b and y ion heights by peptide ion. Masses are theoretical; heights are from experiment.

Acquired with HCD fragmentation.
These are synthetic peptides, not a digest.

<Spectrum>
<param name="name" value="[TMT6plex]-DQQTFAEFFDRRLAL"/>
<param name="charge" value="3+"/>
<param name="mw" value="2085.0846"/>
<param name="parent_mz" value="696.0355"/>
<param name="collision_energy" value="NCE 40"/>
<peak_mz>132.102 203.139 314.716 345.197 372.230 445.764 472.324 473.256 519.298 583.819 601.314 619.338 628.425 692.872 702.362 743.396 807.425 807.891 849.430 871.455 920.468 942.484 1049.510 1196.578 1237.669 1458.674</peak_mz>
<intensity>15.0 10.0 100.0 57.0 3.0 2.0 17.0 53.0 31.0 1.0 75.0 9.0 32.0 5.0 74.0 4.0 7.0 6.0 32.0 18.0 26.0 2.0 21.0 4.0 2.0 5.0</intensity>
<annotation>"y1+" "y2+" "y5++" "b1+" "y6++" "y7++" "y4+" "b2+" "y8++" "y9++" "b3+" "y10++" "y5+" "y11++" "b4+" "y12++" "y13++" "b11++" "b5+" "y14++" "b6+" "b13++" "b7+" "b8+" "y10+" "b10+"</annotation>
</Spectrum>

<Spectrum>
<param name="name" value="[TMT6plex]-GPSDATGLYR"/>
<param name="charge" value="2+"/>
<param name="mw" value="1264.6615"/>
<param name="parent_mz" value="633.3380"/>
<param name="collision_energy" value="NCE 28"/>
<peak_mz>175.119 287.192 338.182 586.303 609.336 657.341 680.373 758.388 795.400 815.410 928.494 1091.557</peak_mz>
<intensity>40.0 21.0 4.0 100.0 3.0 6.0 92.0 7.0 3.0 18.0 26.0 15.0</intensity>
<annotation>"y1+" "b1+" "y2+" "b4+" "y5+" "b5+" "y6+" "b6+" "y7+" "b7+" "b8+" "b9+"</annotation>
</Spectrum>

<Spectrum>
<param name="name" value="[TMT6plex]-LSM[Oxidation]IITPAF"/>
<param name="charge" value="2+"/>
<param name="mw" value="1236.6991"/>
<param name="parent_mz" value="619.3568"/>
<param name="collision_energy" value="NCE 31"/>
<peak_mz>166.086 237.123 334.176 343.254 430.286 435.224 577.322 690.406 803.490 904.538 1072.627</peak_mz>
<intensity>7.0 9.0 66.0 4.0 3.0 11.0 25.0 49.0 51.0 100.0 3.0</intensity>
<annotation>"y1+" "y2+" "y3+" "b1+" "b2+" "y4+" "b3+" "b4+" "b5+" "b6+" "b8+"</annotation>
</Spectrum>

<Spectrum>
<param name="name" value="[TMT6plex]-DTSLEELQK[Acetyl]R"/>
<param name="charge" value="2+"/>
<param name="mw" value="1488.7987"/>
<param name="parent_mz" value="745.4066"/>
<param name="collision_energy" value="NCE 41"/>
<peak_mz>175.119 345.197 446.245 533.277 586.367 646.361 715.410 775.404 844.452 904.446 957.536 1017.530 1044.568 1145.616 1315.694</peak_mz>
<intensity>100.0 62.0 21.0 59.0 34.0 44.0 25.0 73.0 12.0 69.0 8.0 14.0 8.0 36.0 8.0</intensity>
<annotation>"y1+" "b1+" "b2+" "b3+" "y4+" "b4+" "y5+" "b5+" "y6+" "b6+" "y7+" "b7+" "y8+" "y9+" "b9+"</annotation>
</Spectrum>

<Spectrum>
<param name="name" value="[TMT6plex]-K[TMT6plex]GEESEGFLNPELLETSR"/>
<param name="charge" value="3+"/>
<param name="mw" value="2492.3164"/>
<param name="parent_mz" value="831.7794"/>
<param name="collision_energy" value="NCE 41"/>
<peak_mz>175.119 262.151 294.218 322.728 363.199 387.250 451.771 472.756 492.241 495.287 559.808 587.428 588.319 605.325 644.450 661.853 718.409 773.492 775.417 847.452 888.464 902.535 944.505 989.567 1058.548 1118.609 1171.632 1175.631 1318.700 1322.699 1375.722 1549.826</peak_mz>
<intensity>24.0 8.0 4.0 3.0 24.0 16.0 24.0 2.0 14.0 17.0 40.0 8.0 100.0 16.0 2.0 35.0 35.0 4.0 14.0 9.0 1.0 5.0 33.0 2.0 10.0 5.0 5.0 9.0 1.0 4.0 3.0 1.0</intensity>
<annotation>"y1+" "y2+" "b1++" "b2++" "y3+" "b3++" "b4++" "y8++" "y4+" "b5++" "b6++" "b1+" "b7++" "y5+" "b2+" "b8++" "y6+" "b3+" "b10++" "y7+" "b12++" "b4+" "y8+" "b5+" "y9+" "b6+" "y10+" "b7+" "y11+" "b8+" "y12+" "b10+"</annotation>
</Spectrum>

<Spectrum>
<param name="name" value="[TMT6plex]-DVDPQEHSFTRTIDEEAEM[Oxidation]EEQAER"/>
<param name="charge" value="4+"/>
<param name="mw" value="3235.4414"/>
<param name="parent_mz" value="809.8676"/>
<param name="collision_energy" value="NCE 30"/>
<peak_mz>175.119 304.162 345.197 375.199 444.266 503.257 525.756 559.292 569.272 624.309 632.300 656.345 667.323 710.338 734.017 761.342 771.381 775.341 777.031 784.404 826.043 893.393 908.378 913.446 935.960 1000.482 1037.420 1050.463 1065.003 1093.979 1100.521 1108.458 1162.508 1165.043 1227.030</peak_mz>
<intensity>12.2 4.1 6.1 4.1 4.1 6.1 6.1 100.0 4.1 6.1 10.2 4.1 4.1 14.3 12.2 12.2 2.0 2.0 12.2 8.2 2.0 28.6 6.1 10.2 6.1 2.0 4.1 2.0 8.2 10.2 6.1 2.0 6.1 4.1 4.1</intensity>
<annotation>"y1+" "y2+" "b1+" "y3+" "b2+" "y4+" "b7++" "b3+" "b8++" "b14+++" "y5+" "b4+" "b15+++" "b16+++" "b17+++" "y6+" "b11++" "y19+++" "b18+++" "b5+" "b19+++" "y22+++" "y7+" "b6+" "b14++" "b15++" "y8+" "y17++" "b16++" "y18++" "b17++" "y9+" "y19++" "b18++" "y20++"</annotation>
</Spectrum>

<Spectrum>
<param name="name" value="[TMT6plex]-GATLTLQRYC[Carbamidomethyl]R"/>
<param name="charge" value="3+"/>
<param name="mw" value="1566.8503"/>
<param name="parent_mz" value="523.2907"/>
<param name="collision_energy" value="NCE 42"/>
<peak_mz>175.119 287.192 335.150 358.229 448.232 459.276 498.213 498.756 535.830 555.298 572.361 605.822 641.340 673.408 697.377 786.492</peak_mz>
<intensity>79.0 11.0 10.0 36.0 5.0 100.0 23.0 4.0 7.0 3.0 49.0 4.0 5.0 33.0 7.0 5.0</intensity>
<annotation>"y1+" "b1+" "y2+" "b2+" "y6++" "b3+" "y3+" "y7++" "b8++" "y8++" "b4+" "y9++" "y10++" "b5+" "b10++" "b6+"</annotation>
</Spectrum>

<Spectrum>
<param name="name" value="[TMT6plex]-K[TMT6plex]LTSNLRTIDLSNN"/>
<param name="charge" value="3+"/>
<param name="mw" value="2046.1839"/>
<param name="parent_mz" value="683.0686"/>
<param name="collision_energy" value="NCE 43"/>
<peak_mz>133.061 247.104 294.218 334.136 350.760 401.284 444.800 501.821 558.363 587.428 636.414 686.937 700.512 743.479 800.993 857.535 901.051 1002.635</peak_mz>
<intensity>100.0 18.6 57.7 5.1 28.8 28.8 20.3 100.0 47.5 28.8 15.3 18.6 5.1 13.6 89.8 6.8 3.4 8.5</intensity>
<annotation>"y1+" "y2+" "b1++" "y3+" "b2++" "b3++" "b4++" "b5++" "b6++" "b1+" "b7++" "b8++" "b2+" "b9++" "b10++" "b11++" "b12++" "b5+"</annotation>
</Spectrum>

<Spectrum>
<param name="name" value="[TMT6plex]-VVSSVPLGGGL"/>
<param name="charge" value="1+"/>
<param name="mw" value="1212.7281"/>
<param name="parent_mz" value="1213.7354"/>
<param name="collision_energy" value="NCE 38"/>
<peak_mz>132.102 189.123 246.145 303.166 329.239 416.250 428.307 513.303 515.339 602.371 612.372 701.440 798.492 911.576</peak_mz>
<intensity>1.0 3.0 2.0 5.0 58.0 3.0 36.0 20.0 51.0 100.0 1.0 25.0 1.0 2.0</intensity>
<annotation>"y1+" "y2+" "y3+" "y4+" "b1+" "y5+" "b2+" "y6+" "b3+" "b4+" "y7+" "b5+" "b6+" "b7+"</annotation>
</Spectrum>

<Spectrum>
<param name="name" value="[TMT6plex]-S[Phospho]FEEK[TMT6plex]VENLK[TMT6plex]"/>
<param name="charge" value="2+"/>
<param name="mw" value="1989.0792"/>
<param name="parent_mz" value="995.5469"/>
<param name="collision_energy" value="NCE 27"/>
<peak_mz>376.276 397.169 489.360 594.889 603.403 659.411 673.280 723.932 732.445 751.371 797.466 802.322 807.913 831.514 1188.772 1317.814 1593.925 1614.818</peak_mz>
<intensity>80.0 44.0 27.0 16.0 54.0 15.0 21.0 10.0 36.0 6.0 100.0 35.0 13.0 31.0 15.0 12.0 9.0 6.0</intensity>
<annotation>"y1+" "b1+" "y2+" "y6++" "y3+" "y7++" "b3+" "y8++" "y4+" "b8++" "y9++" "b4+" "b9++" "y5+" "y6+" "y7+" "y9+" "b9+"</annotation>
</Spectrum>

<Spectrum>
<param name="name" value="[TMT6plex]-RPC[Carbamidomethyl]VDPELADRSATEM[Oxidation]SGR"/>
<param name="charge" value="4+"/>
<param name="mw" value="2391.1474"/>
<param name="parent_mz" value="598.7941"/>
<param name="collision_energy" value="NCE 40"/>
<peak_mz>175.119 193.639 232.140 242.166 319.172 322.181 371.715 386.271 429.229 477.755 483.324 505.738 513.603 542.276 566.293 598.818 599.975 634.337 642.990 655.312 691.850 696.298 742.423 768.360 857.450 1083.545</peak_mz>
<intensity>8.0 2.0 4.0 1.0 5.0 2.0 1.0 2.0 100.0 2.0 4.0 1.0 2.0 15.0 1.0 10.0 2.0 5.0 4.0 2.0 8.0 1.0 1.0 6.0 8.0 2.0</intensity>
<annotation>"y1+" "b1++" "y2+" "b2++" "y3+" "b3++" "b4++" "b1+" "b5++" "b6++" "b2+" "y9++" "b11+++" "b7++" "b13+++" "b8++" "b14+++" "b9++" "b15+++" "y12++" "b10++" "y6+" "b4+" "y14++" "b5+" "b7+"</annotation>
</Spectrum>

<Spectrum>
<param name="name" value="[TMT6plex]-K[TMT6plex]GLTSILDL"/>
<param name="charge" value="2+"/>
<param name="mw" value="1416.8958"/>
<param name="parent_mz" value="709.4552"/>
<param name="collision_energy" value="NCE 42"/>
<peak_mz>132.102 247.129 429.794 473.310 529.852 586.394 587.428 643.908 757.534 858.581 945.613 1058.697</peak_mz>
<intensity>4.0 9.0 44.0 100.0 24.0 6.0 6.0 17.0 4.0 5.0 8.0 2.0</intensity>
<annotation>"y1+" "y2+" "b4++" "b5++" "b6++" "b7++" "b1+" "b8++" "b3+" "b4+" "b5+" "b6+"</annotation>
</Spectrum>

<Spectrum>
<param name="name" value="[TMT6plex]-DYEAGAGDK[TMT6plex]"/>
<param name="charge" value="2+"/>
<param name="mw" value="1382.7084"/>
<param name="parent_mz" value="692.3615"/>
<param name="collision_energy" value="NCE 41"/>
<peak_mz>345.197 376.276 491.303 508.260 548.324 619.361 637.303 676.383 708.340 747.420 765.362 836.399 876.462 1008.447 1039.526</peak_mz>
<intensity>100.0 91.0 7.0 22.0 19.0 10.0 62.0 25.0 26.0 25.0 22.0 17.0 8.0 27.0 18.0</intensity>
<annotation>"b1+" "y1+" "y2+" "b2+" "y3+" "y4+" "b3+" "y5+" "b4+" "y6+" "b5+" "b6+" "y7+" "b8+" "y8+"</annotation>
</Spectrum>

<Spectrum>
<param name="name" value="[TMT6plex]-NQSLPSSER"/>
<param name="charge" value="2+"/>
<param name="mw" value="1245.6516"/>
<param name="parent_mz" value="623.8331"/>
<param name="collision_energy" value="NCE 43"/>
<peak_mz>175.119 304.162 344.213 391.194 472.272 478.226 559.304 575.278 672.388 688.362 775.394 856.473 903.453 943.505</peak_mz>
<intensity>100.0 10.0 45.0 7.0 47.0 4.0 91.0 44.0 63.0 12.0 18.0 8.0 11.0 3.0</intensity>
<annotation>"y1+" "y2+" "b1+" "y3+" "b2+" "y4+" "b3+" "y5+" "b4+" "y6+" "y7+" "b6+" "y8+" "b7+"</annotation>
</Spectrum>